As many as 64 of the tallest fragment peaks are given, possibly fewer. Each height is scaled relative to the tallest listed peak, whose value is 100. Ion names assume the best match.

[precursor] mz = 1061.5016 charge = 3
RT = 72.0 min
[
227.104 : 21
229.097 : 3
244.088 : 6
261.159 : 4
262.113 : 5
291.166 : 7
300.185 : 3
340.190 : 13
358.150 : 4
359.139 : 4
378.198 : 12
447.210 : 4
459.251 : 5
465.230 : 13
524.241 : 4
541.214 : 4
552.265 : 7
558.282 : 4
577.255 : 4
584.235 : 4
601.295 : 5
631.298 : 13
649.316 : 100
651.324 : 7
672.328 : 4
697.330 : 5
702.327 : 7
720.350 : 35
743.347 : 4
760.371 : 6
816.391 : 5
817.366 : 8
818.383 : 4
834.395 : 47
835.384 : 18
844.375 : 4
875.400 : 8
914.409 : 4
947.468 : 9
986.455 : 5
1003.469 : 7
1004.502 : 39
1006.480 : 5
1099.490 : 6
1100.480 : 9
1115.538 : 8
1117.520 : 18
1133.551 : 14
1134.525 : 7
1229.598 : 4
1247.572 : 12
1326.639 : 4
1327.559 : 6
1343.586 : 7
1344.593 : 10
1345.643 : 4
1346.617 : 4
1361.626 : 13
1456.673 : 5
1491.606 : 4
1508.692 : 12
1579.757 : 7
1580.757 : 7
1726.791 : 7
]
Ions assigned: 227.104 is b2-NH3 | 261.159 is internal LF | 291.166 is y3 | 378.198 is y4 | 465.230 is y5 | 552.265 is y6 | 631.298 is y7-H2O | 649.316 is y7 | 720.350 is y8 | 743.347 is b7-NH3 | 760.371 is b7 | 816.391 is y9-H2O | 817.366 is y9-NH3 | 834.395 is y9 | 875.400 is b8 | 947.468 is y10 | 986.455 is b9-NH3 | 1003.469 is b9 | 1004.502 is y11 | 1099.490 is b10-H2O | 1100.480 is b10-NH3 | 1115.538 is y12-H2O | 1117.520 is b10 | 1133.551 is y12 | 1229.598 is y13-H2O | 1247.572 is y13 | 1343.586 is b12 | 1344.593 is y14-NH3 | 1361.626 is y14 | 1456.673 is b13 | 1508.692 is y15 | 1579.757 is y16 | 1580.757 is y16 M+1 | 1726.791 is y17
First choice: DKNTTSLDQNPELFAFNNEGINAPSSSGSK
How sure: 99%
Formula: C134H208N38O52; Monoisotopic mass: 3181.4800 Da; Precursor mass error: +0.9 ppm; Backbone bonds with an ion: 20 of 29; Species: Streptococcus pneumoniae; Observed mass: 3181.483 Da

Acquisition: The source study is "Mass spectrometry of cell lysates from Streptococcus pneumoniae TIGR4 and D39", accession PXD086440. Species listed for the study: Streptococcus pneumoniae TIGR4 and Streptococcus pneumoniae D39. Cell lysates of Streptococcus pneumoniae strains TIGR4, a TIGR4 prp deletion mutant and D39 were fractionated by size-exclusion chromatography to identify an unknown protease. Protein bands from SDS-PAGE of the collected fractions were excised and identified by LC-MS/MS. Sample details: strain: TIGR4; genotype: wild type; material: cell lysate; extract: size-exclusion fractions 4-5, >10 kDa, SDS-PAGE band. Proteolysis was carried out with trypsin. Instrument | Q Exactive HF.